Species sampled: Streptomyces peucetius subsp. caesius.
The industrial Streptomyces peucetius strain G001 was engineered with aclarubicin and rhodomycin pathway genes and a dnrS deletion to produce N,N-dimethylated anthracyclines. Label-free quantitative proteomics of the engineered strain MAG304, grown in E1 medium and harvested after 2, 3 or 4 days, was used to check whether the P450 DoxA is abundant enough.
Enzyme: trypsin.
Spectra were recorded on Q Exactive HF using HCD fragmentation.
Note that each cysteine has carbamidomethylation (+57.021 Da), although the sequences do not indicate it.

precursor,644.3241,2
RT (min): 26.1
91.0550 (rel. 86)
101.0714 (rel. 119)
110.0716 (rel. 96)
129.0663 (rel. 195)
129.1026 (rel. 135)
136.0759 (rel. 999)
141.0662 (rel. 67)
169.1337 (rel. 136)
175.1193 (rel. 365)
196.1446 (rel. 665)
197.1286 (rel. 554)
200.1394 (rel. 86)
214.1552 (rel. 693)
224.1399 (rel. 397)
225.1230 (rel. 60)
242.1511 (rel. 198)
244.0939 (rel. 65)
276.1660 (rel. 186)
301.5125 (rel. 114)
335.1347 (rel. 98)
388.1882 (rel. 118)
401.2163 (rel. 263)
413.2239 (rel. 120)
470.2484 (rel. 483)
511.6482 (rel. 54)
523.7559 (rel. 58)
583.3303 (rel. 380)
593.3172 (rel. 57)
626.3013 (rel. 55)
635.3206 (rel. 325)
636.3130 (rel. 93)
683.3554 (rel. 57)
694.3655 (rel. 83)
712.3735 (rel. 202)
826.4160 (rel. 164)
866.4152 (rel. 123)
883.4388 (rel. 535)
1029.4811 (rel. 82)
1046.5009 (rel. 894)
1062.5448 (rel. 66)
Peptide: QLYGNELGHTR
Match probability: 0.90
Runners-up: none in contention
Formula: C55H86N18O18
Theoretical neutral mass: 1286.6367 Da
Mass error: -2.4 ppm
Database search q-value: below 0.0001
Precursor neutral mass: 1286.634 Da
Residues the ladder does not order: Q1-L2
Matched peaks:
91.0550 (rel. 86) none
101.0714 (rel. 119) a1
110.0716 (rel. 96) imm H
129.0663 (rel. 195) none
129.1026 (rel. 135) none
136.0759 (rel. 999) imm Y
141.0662 (rel. 67) none
169.1337 (rel. 136) none
175.1193 (rel. 365) y1
196.1446 (rel. 665) none
197.1286 (rel. 554) none
200.1394 (rel. 86) none
214.1552 (rel. 693) a2
224.1399 (rel. 397) b2-18
225.1230 (rel. 60) b2-17
242.1511 (rel. 198) b2
244.0939 (rel. 65) internal-NE
276.1660 (rel. 186) y2
301.5125 (rel. 114) none
335.1347 (rel. 98) internal-YGN
388.1882 (rel. 118) b3-17
401.2163 (rel. 263) none
413.2239 (rel. 120) y3
470.2484 (rel. 483) y4
511.6482 (rel. 54) none
523.7559 (rel. 58) y9^2
583.3303 (rel. 380) y5
593.3172 (rel. 57) none
626.3013 (rel. 55) none
635.3206 (rel. 325) precursor-18^2
636.3130 (rel. 93) none
683.3554 (rel. 57) none
694.3655 (rel. 83) y6-18
712.3735 (rel. 202) y6
826.4160 (rel. 164) y7
866.4152 (rel. 123) y8-17
883.4388 (rel. 535) y8
1029.4811 (rel. 82) y9-17
1046.5009 (rel. 894) y9
1062.5448 (rel. 66) none